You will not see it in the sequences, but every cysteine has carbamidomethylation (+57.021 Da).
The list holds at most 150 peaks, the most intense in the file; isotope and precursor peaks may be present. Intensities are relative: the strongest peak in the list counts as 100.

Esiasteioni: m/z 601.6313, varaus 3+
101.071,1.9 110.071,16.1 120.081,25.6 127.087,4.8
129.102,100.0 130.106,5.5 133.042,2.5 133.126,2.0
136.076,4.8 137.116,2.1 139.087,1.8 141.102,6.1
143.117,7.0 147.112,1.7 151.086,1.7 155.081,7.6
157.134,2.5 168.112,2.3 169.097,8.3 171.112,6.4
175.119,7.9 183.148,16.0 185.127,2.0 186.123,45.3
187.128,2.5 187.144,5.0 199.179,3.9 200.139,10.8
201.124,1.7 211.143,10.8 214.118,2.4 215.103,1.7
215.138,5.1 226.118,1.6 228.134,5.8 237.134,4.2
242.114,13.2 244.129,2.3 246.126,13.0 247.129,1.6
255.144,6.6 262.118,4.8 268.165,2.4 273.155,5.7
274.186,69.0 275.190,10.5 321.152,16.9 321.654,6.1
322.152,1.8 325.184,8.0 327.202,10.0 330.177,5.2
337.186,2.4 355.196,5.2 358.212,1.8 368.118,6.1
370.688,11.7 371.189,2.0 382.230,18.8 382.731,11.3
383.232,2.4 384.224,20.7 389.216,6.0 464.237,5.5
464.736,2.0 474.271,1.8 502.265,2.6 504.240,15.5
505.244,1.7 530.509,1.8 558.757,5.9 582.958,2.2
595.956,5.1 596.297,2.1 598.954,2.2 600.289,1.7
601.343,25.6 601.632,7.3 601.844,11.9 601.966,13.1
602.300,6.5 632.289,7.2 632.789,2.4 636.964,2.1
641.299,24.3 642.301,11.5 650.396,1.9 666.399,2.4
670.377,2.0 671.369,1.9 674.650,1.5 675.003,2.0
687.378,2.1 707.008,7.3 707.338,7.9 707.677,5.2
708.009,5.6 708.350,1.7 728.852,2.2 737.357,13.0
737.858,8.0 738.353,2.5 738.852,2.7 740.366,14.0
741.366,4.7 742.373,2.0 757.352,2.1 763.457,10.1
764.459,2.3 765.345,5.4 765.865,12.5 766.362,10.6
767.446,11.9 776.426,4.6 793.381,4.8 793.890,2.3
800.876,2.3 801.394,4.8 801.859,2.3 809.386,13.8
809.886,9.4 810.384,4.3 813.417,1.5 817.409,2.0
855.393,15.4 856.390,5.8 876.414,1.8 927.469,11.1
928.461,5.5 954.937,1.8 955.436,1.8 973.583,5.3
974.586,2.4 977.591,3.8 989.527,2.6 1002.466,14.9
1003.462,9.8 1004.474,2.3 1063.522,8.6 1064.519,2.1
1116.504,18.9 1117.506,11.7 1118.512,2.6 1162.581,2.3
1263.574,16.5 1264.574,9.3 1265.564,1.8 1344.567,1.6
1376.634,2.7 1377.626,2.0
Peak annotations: 274.19 -> y2; 186.12 -> b2; 120.08 -> imm F; 641.30 -> y5; 1116.50 -> y9; 321.15 -> y5(2+); 1263.57 -> y10; 110.07 -> imm H; 183.15 -> internal-PL-28; 504.24 -> y4; 855.39 -> y7; 1002.47 -> y8; 740.37 -> y6; 809.39 -> y14(2+); 242.11 -> internal-SGP; 601.97 -> parent(3+) M+1; 737.36 -> y12(2+); 765.87 -> y13(2+); 370.69 -> y6(2+); 1117.51 -> y9 M+1; 642.30 -> y5 M+1; 211.14 -> internal-PL; 766.36 -> y13(2+) M+1; 275.19 -> y2 M+1; 1003.46 -> y8 M+1; 809.89 -> y14(2+) M+1; 1264.57 -> y10 M+1; 1063.52 -> b10; 169.10 -> b2-17; 737.86 -> y12(2+) M+1; 175.12 -> y1; 155.08 -> internal-GP; 601.63 -> parent(3+); 632.29 -> y10(2+); 255.14 -> b3-18; 602.30 -> parent(3+) M+2; 321.65 -> y5(2+) M+1; 368.12 -> internal-HDD; 389.22 -> y3; 558.76 -> y9(2+); 856.39 -> y7 M+1; 273.16 -> b3; 765.35 -> b14(2+); 355.20 -> internal-SGPL; 330.18 -> b4; 595.96 -> parent-17(3+); 262.12 -> internal-FN; 127.09 -> internal-GP-28; 741.37 -> y6 M+1; 810.38 -> y14(2+) M+2; 237.13 -> internal-VH; 738.85 -> y12(2+) M+3; 1118.51 -> y9 M+2; 187.13 -> b2 M+1; 738.35 -> y12(2+) M+2; 268.17 -> internal-GPL; 632.79 -> y10(2+) M+1; 214.12 -> b5(2+); 800.88 -> y14-17(2+); 1004.47 -> y8 M+2; 168.11 -> b2-18; 1162.58 -> b11; 728.85 -> y12-17(2+); 687.38 -> b7; 757.35 -> y13-17(2+); 1064.52 -> b10 M+1; 371.19 -> y6(2+) M+1; 742.37 -> y6 M+2; 358.21 -> internal-PLF; 505.24 -> y4 M+1; 215.10 -> internal-DV
Hits:
- GKSGPLFNFDVHDDVR - almost certain
Formula: C80H119N23O25 | Calculated monoisotopic mass: 1801.8747 Da | Precursor error: -1.5 ppm | Explained intensity: 59% | Bond coverage: 14 of 15 | Source protein: Protein FAM50A (FAM50A, Q14320) | Location: 274-289 | Precursor neutral mass: 1801.872 Da

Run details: Origin (species): Homo sapiens. Sample details: extract: whole proteome; method: triplex SILAC (light/medium/heavy), basic reversed-phase fractionation, Q Exactive; silac mix: light lenalidomide 1 uM, medium lenalidomide 10 uM, heavy DMSO; fraction: 08. The peptides result from digestion with trypsin. The experiment used HCD for fragmentation.